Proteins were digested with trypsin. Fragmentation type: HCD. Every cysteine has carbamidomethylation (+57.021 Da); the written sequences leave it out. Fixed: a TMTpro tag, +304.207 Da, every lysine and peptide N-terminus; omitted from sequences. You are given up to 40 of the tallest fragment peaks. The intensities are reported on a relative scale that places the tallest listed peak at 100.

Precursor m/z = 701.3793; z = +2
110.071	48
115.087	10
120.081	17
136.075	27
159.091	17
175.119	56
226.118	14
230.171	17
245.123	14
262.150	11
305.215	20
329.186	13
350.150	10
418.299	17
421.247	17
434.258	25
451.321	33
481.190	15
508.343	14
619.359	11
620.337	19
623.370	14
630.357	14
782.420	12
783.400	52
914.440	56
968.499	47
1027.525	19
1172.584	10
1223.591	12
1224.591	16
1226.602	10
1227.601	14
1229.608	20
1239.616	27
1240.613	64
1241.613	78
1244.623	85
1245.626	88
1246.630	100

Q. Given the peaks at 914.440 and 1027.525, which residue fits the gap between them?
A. They sit 113.085 apart, and that matches leucine or isoleucine (L/I) (residue mass 113.084).

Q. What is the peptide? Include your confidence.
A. EWYMIISR
Probability correct: 99%

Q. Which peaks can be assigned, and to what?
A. {"y1": 175.119, "y2": 262.150, "y5": 619.359, "y6": 782.420, "y7": 968.499, "b1": 434.258, "b2": 620.337, "b3": 783.400, "b4": 914.440, "b5": 1027.525, "y2-NH3": 245.123, "internal WYM": 481.190, "immonium Y": 136.075, "immonium W": 159.091, "intact tag": 305.215}

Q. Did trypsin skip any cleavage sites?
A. There are none.

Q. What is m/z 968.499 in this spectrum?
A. The annotation at m/z 968.499 is y7, which stands for the last 7 residues (WYMIISR), charge 1+.